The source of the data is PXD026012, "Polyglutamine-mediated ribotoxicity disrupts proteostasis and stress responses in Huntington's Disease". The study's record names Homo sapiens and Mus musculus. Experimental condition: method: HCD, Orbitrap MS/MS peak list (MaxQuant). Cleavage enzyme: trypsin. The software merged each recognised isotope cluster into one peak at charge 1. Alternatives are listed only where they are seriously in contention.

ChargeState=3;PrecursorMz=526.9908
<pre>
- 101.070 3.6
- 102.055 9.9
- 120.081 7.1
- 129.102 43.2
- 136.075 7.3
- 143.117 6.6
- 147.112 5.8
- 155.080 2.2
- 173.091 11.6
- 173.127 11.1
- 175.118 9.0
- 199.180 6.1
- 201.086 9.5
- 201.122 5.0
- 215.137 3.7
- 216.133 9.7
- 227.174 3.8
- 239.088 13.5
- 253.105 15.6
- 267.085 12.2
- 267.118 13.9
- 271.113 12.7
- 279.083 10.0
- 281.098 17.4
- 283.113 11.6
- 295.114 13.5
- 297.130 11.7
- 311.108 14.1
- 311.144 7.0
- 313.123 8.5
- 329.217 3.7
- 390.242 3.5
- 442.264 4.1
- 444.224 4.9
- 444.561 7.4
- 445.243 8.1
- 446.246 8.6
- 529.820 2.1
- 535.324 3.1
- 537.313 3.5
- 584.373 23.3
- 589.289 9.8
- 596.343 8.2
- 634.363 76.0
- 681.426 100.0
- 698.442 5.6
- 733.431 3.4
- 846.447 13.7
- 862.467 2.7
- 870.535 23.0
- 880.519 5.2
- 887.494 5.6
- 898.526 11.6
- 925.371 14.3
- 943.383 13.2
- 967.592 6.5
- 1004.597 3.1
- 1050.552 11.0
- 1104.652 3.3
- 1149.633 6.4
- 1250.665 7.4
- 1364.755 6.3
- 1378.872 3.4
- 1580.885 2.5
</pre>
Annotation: immonium Q = 101.070, immonium E = 102.055, y1-18 = 129.102, y1 = 147.112, a2 = 173.091, b2 = 201.086, b4 = 442.264, int(PPGLAV) = 535.324, y6 = 584.373, y7 = 681.426, a8 = 870.535, b8-18 = 880.519, b8 = 898.526, y13 = 1378.872
Rank 1: AEKLKQSLPPGLAVK (0.90)
Mods: none | Elemental formula: C72H127N19O20 | Monoisotopic mass: 1577.9505 Da | Precursor mass error: +0.1 ppm | Explained intensity: 35% | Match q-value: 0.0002 | Precursor neutral mass: 1577.951 Da